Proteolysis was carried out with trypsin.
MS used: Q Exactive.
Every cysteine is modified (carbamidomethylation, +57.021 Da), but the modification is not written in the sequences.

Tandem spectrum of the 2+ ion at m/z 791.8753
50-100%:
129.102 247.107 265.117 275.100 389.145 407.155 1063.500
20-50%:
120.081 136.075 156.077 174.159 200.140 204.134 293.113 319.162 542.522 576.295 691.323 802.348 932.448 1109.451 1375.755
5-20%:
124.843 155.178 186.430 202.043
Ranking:
  EYNIMLQDGTVDGK (confidence 0.99)
Mods: none; Calculated mass: 1581.7345 Da; Intensity explained: 66%; Bonds covered: 7 of 13; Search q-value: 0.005
What each peak is:
389.145: b3-H2O
1063.500: y10
129.102: y1-H2O
407.155: b3
265.117: a2
275.100: b2-H2O
691.323: y7
576.295: y6
319.162: y3
136.075: Y immonium
293.113: b2
802.348: y8-NH3
204.134: y2